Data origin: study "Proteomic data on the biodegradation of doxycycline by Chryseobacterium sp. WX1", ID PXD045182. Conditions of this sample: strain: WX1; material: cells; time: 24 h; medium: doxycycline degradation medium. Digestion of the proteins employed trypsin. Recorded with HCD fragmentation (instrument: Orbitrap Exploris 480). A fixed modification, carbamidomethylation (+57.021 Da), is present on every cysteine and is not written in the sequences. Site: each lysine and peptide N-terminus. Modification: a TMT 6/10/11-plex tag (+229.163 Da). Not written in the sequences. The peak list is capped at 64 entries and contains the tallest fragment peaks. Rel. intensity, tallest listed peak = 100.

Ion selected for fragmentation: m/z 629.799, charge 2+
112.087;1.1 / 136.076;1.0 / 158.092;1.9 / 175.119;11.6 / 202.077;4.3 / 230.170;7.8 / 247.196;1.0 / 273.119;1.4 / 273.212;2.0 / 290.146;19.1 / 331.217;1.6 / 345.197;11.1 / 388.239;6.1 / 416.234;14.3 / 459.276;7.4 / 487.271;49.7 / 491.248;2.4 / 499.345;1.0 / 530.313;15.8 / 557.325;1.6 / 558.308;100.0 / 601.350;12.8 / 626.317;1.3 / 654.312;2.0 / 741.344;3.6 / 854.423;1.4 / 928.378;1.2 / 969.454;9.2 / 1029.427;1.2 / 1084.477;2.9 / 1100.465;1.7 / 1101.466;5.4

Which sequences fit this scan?
TCYSIDDR (high)

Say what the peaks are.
[(112.087, "imm. R-NH3"), (136.076, "imm. Y"), (158.092, "y1-NH3"), (175.119, "y1"), (230.170, "whole tag"), (273.119, "y2-NH3"), (290.146, "y2"), (331.217, "b1"), (491.248, "b2"), (626.317, "a3"), (654.312, "b3"), (741.344, "b4"), (854.423, "b5"), (928.378, "y7"), (969.454, "b6"), (1084.477, "b7")]